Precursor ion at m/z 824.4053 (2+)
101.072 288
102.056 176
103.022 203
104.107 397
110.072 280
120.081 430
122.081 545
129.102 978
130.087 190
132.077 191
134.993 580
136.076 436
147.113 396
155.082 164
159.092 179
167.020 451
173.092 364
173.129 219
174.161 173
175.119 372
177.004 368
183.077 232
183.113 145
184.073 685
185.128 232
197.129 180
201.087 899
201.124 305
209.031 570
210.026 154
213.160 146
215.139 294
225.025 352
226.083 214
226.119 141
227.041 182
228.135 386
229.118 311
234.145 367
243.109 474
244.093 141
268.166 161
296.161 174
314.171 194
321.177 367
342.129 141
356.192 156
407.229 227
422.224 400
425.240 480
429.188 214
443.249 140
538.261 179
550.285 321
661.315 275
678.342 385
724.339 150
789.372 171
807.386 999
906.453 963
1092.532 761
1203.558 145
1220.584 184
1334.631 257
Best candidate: EAINQWVEQQTSSK
P(correct): 0.99
Modifications: none; Elemental formula: C70H110N20O26; Precursor error: +3.7 ppm; Share of listed intensity explained: 57%; Bond coverage: 12 of 13
Annotation: 101.072 (immonium Q), 102.056 (a1), 129.102 (y1-H2O), 130.087 (y1-NH3), 147.113 (y1), 159.092 (immonium W), 173.092 (a2), 183.077 (b2-H2O), 185.128 (int(AI)), 201.087 (b2), 201.124 (int(VE-CO)), 228.135 (int(IN)), 229.118 (int(VE)), 234.145 (y2), 243.109 (int(NQ)), 296.161 (b3-H2O), 314.171 (b3), 321.177 (y3), 356.192 (int(INQ)), 422.224 (y4), 429.188 (int(NQW)), 538.261 (b5-H2O), 550.285 (y5), 661.315 (y6-NH3), 678.342 (y6), 724.339 (b6-H2O), 789.372 (y7-H2O), 807.386 (y7), 906.453 (y8), 1092.532 (y9), 1203.558 (y10-NH3), 1220.584 (y10), 1334.631 (y11)

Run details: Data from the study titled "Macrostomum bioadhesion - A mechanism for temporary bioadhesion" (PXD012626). Organism: Macrostomum lignano. Conditions of this sample: strain: DV1. Protease used: trypsin. Peptides were fragmented with HCD and the spectra were recorded on Q Exactive.